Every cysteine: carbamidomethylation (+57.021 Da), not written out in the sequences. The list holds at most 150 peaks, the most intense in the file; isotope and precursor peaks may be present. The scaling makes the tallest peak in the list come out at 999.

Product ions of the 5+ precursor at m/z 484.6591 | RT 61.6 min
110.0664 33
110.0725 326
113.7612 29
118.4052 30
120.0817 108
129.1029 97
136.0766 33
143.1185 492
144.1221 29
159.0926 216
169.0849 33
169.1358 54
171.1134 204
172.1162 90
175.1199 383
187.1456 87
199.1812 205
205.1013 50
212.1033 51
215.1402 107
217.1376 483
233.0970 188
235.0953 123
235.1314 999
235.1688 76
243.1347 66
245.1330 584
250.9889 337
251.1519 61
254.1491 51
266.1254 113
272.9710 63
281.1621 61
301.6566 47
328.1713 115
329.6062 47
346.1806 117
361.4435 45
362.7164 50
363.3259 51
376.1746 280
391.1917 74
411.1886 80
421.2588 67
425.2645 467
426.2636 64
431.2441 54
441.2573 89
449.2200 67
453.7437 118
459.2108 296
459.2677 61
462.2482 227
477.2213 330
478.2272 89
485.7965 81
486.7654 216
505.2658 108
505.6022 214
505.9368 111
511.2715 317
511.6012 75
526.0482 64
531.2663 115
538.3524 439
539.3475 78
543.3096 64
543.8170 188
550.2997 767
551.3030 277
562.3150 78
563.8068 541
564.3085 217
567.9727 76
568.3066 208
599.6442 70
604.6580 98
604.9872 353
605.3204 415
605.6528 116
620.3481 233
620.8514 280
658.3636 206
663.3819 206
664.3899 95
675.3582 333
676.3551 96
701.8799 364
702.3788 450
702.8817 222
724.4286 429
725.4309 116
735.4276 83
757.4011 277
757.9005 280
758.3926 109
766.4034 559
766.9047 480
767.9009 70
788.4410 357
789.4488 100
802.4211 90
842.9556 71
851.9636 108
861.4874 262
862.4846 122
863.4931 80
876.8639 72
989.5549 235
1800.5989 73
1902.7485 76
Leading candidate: MLMTLQGLEYLHQHWILHR (0.99)
Elemental formula: C111H171N31O26S2
Monoisotopic mass: 2418.2453 Da
Precursor error: +5.7 ppm
Share of listed intensity explained: 57%
Backbone bonds with an ion: 14 of 18
Protein: Cyclin-dependent kinase 7 (CDK7, P50613)
Position in protein: 118-136
Measured neutral mass: 2418.259 Da
Assigned peaks: {"245.1330": "b2", "766.4034": "y11²⁺", "563.8068": "y8²⁺", "143.1185": "int(GL-CO)", "217.1376": "a2", "766.9047": "y11²⁺ isotope", "425.2645": "y3", "702.3788": "y10²⁺ isotope", "538.3524": "y4", "724.4286": "y5", "175.1199": "y1", "701.8799": "y10²⁺", "477.2213": "b4", "110.0725": "Imm-H", "511.2715": "y11³⁺", "459.2108": "b4-H2O", "757.9005": "y11-H2O²⁺ isotope", "376.1746": "b3", "620.8514": "y9²⁺ isotope", "757.4011": "y11-H2O²⁺", "861.4874": "y6", "989.5549": "y7", "620.3481": "y9²⁺", "702.8817": "y10²⁺ 2nd isotope", "564.3085": "y8²⁺ isotope", "486.7654": "y7-NH3²⁺", "159.0926": "Imm-W", "171.1134": "int(GL)", "233.0970": "int(MT)", "862.4846": "y6 isotope", "346.1806": "int(LMT)", "725.4309": "y5 isotope", "328.1713": "int(LMT-H2O)", "266.1254": "int(HQ)", "215.1402": "int(TL)", "478.2272": "b4 isotope", "187.1456": "int(TL-CO)", "863.4931": "y6 2nd isotope", "567.9727": "y13³⁺", "511.6012": "y11³⁺ isotope", "243.1347": "int(LE)", "426.2636": "y3 isotope", "459.2677": "int(LMTL)", "251.1519": "int(LH)", "431.2441": "y6²⁺", "205.1013": "int(MT-CO)", "362.7164": "y5²⁺", "136.0766": "Imm-Y", "144.1221": "int(GL-CO) isotope"}

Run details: Sample source (organism): Homo sapiens. The experiment used HCD for fragmentation.